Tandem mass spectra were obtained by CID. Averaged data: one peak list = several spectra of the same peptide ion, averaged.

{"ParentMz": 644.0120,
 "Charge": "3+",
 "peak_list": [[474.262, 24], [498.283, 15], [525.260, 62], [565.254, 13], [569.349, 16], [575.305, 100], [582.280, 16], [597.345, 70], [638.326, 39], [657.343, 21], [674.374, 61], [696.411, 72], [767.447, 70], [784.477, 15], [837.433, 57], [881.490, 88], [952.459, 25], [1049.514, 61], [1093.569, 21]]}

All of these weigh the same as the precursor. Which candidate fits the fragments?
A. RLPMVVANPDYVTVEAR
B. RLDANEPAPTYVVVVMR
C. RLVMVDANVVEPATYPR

It is A, RLPMVVANPDYVTVEAR.

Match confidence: 99%
Peak annotations:
m/z 474.262: y4
m/z 575.305: y5
m/z 674.374: y6
m/z 837.433: y7
m/z 952.459: y8
m/z 1049.514: y9
m/z 525.260: y9++
m/z 582.280: y10++
m/z 498.283: b4
m/z 597.345: b5
m/z 696.411: b6
m/z 767.447: b7
m/z 881.490: b8
m/z 1093.569: b10
m/z 657.343: y6-NH3
m/z 569.349: a5
m/z 638.326: p-NH3+++